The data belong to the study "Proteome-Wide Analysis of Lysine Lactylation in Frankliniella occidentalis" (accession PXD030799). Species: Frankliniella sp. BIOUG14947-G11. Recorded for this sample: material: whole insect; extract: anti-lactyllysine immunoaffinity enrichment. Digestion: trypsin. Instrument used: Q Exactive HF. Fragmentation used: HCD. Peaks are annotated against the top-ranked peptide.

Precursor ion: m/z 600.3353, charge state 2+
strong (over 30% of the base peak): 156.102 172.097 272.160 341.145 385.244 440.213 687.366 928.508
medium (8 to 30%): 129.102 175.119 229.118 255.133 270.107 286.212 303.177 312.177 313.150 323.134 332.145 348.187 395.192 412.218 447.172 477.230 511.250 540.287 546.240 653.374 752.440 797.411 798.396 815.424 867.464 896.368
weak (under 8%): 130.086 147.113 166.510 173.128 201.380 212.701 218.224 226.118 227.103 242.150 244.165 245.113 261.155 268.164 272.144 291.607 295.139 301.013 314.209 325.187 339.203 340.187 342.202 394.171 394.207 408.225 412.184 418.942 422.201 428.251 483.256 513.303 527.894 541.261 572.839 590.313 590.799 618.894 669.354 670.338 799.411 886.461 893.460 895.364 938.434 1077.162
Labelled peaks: y1 +K (147.113); y2 +N (261.155); y3 +S (348.187); y4 +E (477.230); y5 +I (590.313); y6 +P (687.366); y7 +Q (815.424); y8 +L (928.508); b2 +AK[+72.0211] (272.160); b3 +L (385.244); b4 +Q (513.303); y1-H2O (129.102); y1-NH3 (130.086); y6-H2O (669.354); y6-NH3 (670.338); y7-H2O (797.411); y7-NH3 (798.396); b2-NH3 (255.133); a2 (244.165); int LQP (339.203); int PIE (340.187); int PIESN (541.261)
Proposed peptide: AK[+72.0211]LQPIESNK
Confidence: fairly high
Calculated mass: 1198.6558 Da; Precursor mass error: +0.2 ppm; Explained intensity: 40%; Cleavages seen: 8 of 9; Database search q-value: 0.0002; Protein: LOW QUALITY PROTEIN: vitellogenin (LOC113214498, A0A6J1T7S5); Protein positions: 1201-1210; Measured neutral mass: 1198.656 Da